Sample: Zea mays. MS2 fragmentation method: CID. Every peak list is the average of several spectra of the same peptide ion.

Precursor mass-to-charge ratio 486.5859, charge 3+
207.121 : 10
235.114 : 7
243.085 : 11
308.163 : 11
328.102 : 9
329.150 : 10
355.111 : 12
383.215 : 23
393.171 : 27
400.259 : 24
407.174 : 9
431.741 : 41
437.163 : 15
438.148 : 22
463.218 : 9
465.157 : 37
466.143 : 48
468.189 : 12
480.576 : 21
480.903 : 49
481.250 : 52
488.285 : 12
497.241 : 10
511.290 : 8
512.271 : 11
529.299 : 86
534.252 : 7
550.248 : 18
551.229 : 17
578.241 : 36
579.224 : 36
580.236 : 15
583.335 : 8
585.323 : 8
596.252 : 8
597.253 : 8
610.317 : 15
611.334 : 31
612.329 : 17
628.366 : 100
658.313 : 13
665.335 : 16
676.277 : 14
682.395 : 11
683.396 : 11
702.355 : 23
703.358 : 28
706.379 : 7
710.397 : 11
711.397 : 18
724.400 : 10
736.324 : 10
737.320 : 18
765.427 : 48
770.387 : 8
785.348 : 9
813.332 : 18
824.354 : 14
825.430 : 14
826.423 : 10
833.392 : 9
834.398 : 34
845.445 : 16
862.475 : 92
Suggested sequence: QC(+57.02)GHIPHVEKPR (almost certain)
Molecular formula: C62H100N22O17S
Calculated monoisotopic mass: 1456.7358 Da
Share of listed intensity explained: 65%
Bonds covered: 8 of 11
Interpreted peaks: 207.121: PH-CO internal, 235.114: PH internal, 308.163: GHI internal, 328.102: b3-H2O, 355.111: C(+57.02)GH internal, 383.215: y6++, 400.259: y3, 407.174: b7-NH3++, 431.741: y7++, 463.218: PHVE internal, 465.157: b4-H2O, 466.143: b4-NH3, 468.189: C(+57.02)GHI internal, 480.576: precursor-H2O+++, 480.903: precursor-NH3+++, 488.285: y8++, 511.290: y4-H2O, 512.271: y4-NH3, 529.299: y4, 578.241: b5-H2O, 579.224: b5-NH3, 580.236: b5-NH3 isotope, 585.323: y10++, 596.252: b5, 611.334: y5-NH3, 612.329: y5-NH3 isotope, 628.366: y5, 665.335: y11++, 676.277: b6-NH3, 765.427: y6, 813.332: b7-NH3, 845.445: y7-NH3, 862.475: y7